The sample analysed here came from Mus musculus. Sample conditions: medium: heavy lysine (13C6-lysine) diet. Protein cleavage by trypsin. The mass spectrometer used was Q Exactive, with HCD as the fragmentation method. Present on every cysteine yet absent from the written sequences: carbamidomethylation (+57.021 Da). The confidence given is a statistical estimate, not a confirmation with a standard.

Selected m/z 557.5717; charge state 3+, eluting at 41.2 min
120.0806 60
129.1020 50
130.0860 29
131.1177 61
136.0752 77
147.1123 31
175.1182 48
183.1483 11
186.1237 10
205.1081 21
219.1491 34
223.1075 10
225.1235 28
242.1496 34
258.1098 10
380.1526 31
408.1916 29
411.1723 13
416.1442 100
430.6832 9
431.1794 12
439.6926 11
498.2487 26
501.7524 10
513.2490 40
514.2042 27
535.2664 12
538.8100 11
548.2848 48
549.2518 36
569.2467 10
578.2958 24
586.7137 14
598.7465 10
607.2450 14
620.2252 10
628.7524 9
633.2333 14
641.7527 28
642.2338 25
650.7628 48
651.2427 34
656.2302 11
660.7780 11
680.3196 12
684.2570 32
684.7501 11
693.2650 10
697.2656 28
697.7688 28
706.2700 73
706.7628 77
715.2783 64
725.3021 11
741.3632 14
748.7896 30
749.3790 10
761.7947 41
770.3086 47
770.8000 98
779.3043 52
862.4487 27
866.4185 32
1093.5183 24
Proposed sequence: IQESYGDVYGICTK plus a calcium ion in place of two protons (+37.947 Da), site not determined, probability 90%
Protein match: Plasma membrane calcium-transporting ATPase 1 (Atp2b1, G5E829)
Species: Mus musculus
Assigned peaks: {"770.8000": "y13-NH3(2+)", "136.0752": "imm Y", "706.7628": "y12-NH3(2+)", "706.2700": "y12-H2O(2+)", "715.2783": "y12(2+)", "779.3043": "y13(2+)", "129.1020": "y1-H2O", "650.7628": "y11(2+)", "770.3086": "y13-H2O(2+)", "242.1496": "b2", "147.1123": "y1", "408.1916": "y3", "130.0860": "y1-NH3", "641.7527": "y11-H2O(2+)", "225.1235": "b2-NH3", "578.2958": "y5", "607.2450": "y10(2+)", "741.3632": "y6", "258.1098": "int(QE)"}